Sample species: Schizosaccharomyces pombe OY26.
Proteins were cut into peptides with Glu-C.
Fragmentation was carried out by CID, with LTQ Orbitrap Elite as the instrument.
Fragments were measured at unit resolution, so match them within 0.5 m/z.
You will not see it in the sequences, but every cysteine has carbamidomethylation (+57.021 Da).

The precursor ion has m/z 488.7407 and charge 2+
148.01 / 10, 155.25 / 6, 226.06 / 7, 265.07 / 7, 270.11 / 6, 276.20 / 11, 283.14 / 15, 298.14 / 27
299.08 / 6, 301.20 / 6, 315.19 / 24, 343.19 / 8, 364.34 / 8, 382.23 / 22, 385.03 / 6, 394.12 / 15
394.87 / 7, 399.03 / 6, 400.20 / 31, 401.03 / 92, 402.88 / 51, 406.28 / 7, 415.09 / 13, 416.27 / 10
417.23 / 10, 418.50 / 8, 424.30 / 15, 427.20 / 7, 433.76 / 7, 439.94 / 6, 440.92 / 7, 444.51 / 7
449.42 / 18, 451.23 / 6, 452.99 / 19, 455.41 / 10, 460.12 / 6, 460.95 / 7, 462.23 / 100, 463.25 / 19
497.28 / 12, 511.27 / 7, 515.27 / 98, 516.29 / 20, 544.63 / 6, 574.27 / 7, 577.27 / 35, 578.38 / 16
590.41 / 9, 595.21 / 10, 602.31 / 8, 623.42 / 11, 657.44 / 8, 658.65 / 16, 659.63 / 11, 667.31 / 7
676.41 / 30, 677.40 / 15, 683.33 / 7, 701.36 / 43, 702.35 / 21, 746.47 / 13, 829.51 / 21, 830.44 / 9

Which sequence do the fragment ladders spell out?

The precursor has m/z 488.7407 and charge 2+, which gives a neutral mass of 975.467 Da.

y ions read from the C-terminal end; the starting point is water plus a proton (19.018):
y1 148.01: +128.99 = E
y2 276.20: +128.19 = K/Q
y3 462.23: +186.03 = W
y4 577.27: +115.04 = D
y5 676.41: +99.14 = V
The last y ion falls 300.06 short of MH+, which corresponds to a gap (could be H + Y, or N + W, in either order)

b series, read from the N-terminus, beginning at a proton (1.007):
b 301.20: +300.19 = a gap (could be H + Y, or N + W, in either order)
b 400.20: +99.00 = V
b 515.27: +115.07 = D
b 701.36: +186.09 = W
b 829.51: +128.15 = K/Q
Delta mass, final b ion to full peptide (MH+ minus water): 128.95 = E

Together the steps give (300.19 Da)VDW(K/Q)E, with each open stretch written as its mass.

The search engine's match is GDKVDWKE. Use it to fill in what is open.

GDK weighs 300.143, for the gap of 300.19.
Its calculated mass is 975.466 Da, and the precursor gives 975.467.

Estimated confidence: 99%
Fragment annotation: 462.23 is y3, 515.27 is b5, 402.88 is y6++, 701.36 is b6, 577.27 is y4, 400.20 is b4, 676.41 is y5, 382.23 is b4-H2O, 829.51 is b7, 702.35 is b6 13C, 516.29 is b5 13C, 463.25 is y3 13C, 578.38 is y4 13C, 283.14 is b3-H2O, 677.40 is y5 13C, 497.28 is b5-H2O, 276.20 is y2, 148.01 is y1, 830.44 is b7 13C, 683.33 is b6-H2O, 301.20 is b3